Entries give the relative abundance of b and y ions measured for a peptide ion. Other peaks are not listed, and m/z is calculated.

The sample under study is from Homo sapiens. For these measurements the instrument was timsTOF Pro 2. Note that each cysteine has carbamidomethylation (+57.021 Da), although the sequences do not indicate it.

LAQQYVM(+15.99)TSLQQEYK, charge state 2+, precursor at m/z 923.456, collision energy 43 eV
-----
567.277 / 1.00 "y4"
310.176 / 0.90 "y2"
703.377 / 0.86 "b6"
604.309 / 0.83 "b5"
695.336 / 0.81 "y5"
850.413 / 0.56 "b7"
1143.535 / 0.49 "y9"
1151.577 / 0.39 "b10"
895.452 / 0.25 "y7"
996.500 / 0.08 "y8"
-----

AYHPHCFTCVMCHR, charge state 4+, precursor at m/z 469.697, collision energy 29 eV
-----
603.249 / 1.00 "y4"
383.658 / 0.65 "b6++"
482.202 / 0.60 "y7++"
472.209 / 0.57 "y3"
766.309 / 0.55 "b6"
702.317 / 0.52 "y5"
963.396 / 0.48 "y7"
312.178 / 0.45 "y2"
457.192 / 0.41 "b7++"
431.678 / 0.39 "y6++"
351.662 / 0.38 "y5++"
507.716 / 0.37 "b8++"
372.167 / 0.35 "b3"
235.113 / 0.34 "b4++"
635.751 / 0.34 "y9++"
704.281 / 0.33 "y10++"
752.807 / 0.29 "y11++"
1273.524 / 0.27 "b10"
1014.425 / 0.26 "b8"
862.348 / 0.26 "y6"
606.278 / 0.23 "b5"
913.377 / 0.18 "b7"
1270.495 / 0.17 "y9"
1110.464 / 0.17 "y8"
-----

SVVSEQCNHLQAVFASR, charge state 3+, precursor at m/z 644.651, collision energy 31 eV
-----
823.889 / 1.00 "y14++"
651.822 / 0.62 "y11++"
873.423 / 0.59 "y15++"
577.767 / 0.52 "b10++"
571.807 / 0.49 "y10++"
715.852 / 0.47 "y12++"
1041.442 / 0.44 "b9"
514.785 / 0.43 "y9++"
650.362 / 0.42 "y6"
891.505 / 0.41 "y8"
780.373 / 0.36 "y13++"
579.325 / 0.34 "y5"
778.421 / 0.23 "y7"
1028.564 / 0.14 "y9"
1353.622 / 0.10 "b12"
480.257 / 0.09 "y4"
879.417 / 0.04 "b16++"
-----

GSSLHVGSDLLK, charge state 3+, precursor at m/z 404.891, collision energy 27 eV
-----
491.290 / 1.00 "y9++"
345.177 / 0.98 "b4"
434.748 / 0.94 "y8++"
840.385 / 0.84 "b9"
632.361 / 0.70 "y6"
581.304 / 0.69 "b6"
868.489 / 0.58 "y8"
731.430 / 0.57 "y7"
578.322 / 0.52 "y11++"
-----

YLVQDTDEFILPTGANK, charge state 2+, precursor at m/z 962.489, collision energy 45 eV
-----
587.315 / 1.00 "y6"
700.399 / 0.97 "y7"
1204.621 / 0.50 "y11"
720.356 / 0.45 "b6"
813.483 / 0.39 "y8"
1111.494 / 0.33 "b9"
277.155 / 0.31 "b2"
619.309 / 0.25 "b5"
389.214 / 0.23 "y4"
964.426 / 0.19 "b8"
376.223 / 0.18 "b3"
960.551 / 0.17 "y9"
1305.668 / 0.17 "y12"
504.282 / 0.17 "b4"
490.262 / 0.16 "y5"
1089.594 / 0.16 "y10"
1420.695 / 0.15 "y13"
1337.662 / 0.14 "b11"
1548.754 / 0.14 "y14"
835.383 / 0.14 "b7"
1434.715 / 0.10 "b12"
1224.578 / 0.07 "b10"
1647.822 / 0.03 "y15"
-----

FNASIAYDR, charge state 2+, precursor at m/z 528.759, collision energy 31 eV
-----
795.400 / 1.00 "y7"
262.119 / 0.96 "b2"
637.330 / 0.83 "y5"
453.209 / 0.57 "y3"
524.246 / 0.45 "y4"
724.362 / 0.34 "y6"
420.188 / 0.31 "b4"
333.156 / 0.28 "b3"
909.442 / 0.26 "y8"
-----

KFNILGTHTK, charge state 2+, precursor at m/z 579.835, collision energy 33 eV
-----
883.500 / 1.00 "y8"
769.457 / 0.75 "y7"
385.219 / 0.72 "y3"
656.373 / 0.72 "y6"
543.289 / 0.70 "y5"
503.298 / 0.57 "b4"
1030.568 / 0.52 "y9"
911.510 / 0.51 "b8"
486.267 / 0.47 "y4"
276.171 / 0.30 "b2"
774.451 / 0.20 "b7"
-----